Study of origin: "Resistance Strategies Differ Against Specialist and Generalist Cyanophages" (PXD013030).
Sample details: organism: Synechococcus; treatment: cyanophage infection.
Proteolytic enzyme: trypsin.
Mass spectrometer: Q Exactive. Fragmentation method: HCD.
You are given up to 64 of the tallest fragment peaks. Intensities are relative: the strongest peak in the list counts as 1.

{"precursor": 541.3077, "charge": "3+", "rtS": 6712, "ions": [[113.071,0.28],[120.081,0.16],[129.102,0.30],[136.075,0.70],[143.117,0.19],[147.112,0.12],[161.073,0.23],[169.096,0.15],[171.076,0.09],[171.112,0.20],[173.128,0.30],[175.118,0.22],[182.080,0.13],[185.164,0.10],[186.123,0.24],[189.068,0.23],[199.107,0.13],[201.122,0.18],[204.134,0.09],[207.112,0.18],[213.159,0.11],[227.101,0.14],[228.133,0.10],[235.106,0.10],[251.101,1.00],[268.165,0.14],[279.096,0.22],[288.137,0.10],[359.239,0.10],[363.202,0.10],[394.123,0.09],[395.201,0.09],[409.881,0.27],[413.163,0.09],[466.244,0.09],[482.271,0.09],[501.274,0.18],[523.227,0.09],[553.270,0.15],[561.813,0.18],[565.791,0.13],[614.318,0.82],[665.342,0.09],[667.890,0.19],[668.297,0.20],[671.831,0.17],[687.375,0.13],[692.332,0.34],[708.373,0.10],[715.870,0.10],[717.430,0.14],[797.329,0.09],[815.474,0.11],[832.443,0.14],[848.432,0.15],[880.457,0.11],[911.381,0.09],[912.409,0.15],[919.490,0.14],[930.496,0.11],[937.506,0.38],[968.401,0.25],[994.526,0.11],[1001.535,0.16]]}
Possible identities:
#1 GMVLVK(cam)PGSITPHTK [0.40]
#2 other [0.60]
Precursor neutral mass: 1620.901 Da
Annotated peaks: y9 at 937.506 | y1-H2O at 129.102 | a2 at 161.073 | b2 at 189.068 | y12^2 at 667.890 | y10^2 at 561.813 | y9-H2O at 919.490 | y13^2 at 717.430 | y1 at 147.112 | b3 at 288.137 | y4 at 482.271